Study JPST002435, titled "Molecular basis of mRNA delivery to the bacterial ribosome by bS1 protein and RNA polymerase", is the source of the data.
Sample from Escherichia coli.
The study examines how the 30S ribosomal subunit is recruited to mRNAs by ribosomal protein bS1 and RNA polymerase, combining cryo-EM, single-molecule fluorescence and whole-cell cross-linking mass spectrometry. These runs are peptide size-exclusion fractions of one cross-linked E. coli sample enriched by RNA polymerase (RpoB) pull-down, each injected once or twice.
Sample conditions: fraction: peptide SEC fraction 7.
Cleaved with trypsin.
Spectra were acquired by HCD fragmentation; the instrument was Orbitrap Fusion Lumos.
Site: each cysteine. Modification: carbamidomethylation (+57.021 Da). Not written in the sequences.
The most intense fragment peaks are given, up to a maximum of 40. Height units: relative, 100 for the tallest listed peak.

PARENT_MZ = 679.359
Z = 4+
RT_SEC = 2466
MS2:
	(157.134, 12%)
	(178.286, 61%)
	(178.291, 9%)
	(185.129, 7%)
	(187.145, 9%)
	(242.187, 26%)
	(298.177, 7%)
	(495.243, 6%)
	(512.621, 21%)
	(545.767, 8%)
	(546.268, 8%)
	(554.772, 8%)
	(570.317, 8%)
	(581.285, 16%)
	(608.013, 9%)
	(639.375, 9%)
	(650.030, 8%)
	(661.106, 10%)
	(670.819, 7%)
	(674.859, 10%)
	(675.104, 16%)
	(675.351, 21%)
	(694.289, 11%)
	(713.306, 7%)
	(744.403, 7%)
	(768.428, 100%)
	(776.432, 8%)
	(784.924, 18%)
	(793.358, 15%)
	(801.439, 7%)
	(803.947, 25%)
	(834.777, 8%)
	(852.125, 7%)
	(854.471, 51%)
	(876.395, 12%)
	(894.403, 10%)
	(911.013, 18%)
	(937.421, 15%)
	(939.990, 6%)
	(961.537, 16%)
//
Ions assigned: y14++ = 768.428; y14+++ = 512.621; y15++ = 803.947; y16++ = 854.471; y17++ = 911.013; y18++ = 961.537; b5+ = 694.289; b6+ = 793.358; b7+ = 894.403; b7-H2O+ = 876.395; precursor-H2O++++ = 674.859; precursor-NH3++++ = 675.104; precursor-NH3++++ isotope = 675.351
Best candidate: M[+15.9949]FQQE[+14.0157]VTITAPNGLHTRPAAQFVK
Match confidence: doubtful, 35%
Other contenders: another sequence or form [leaning, 65%]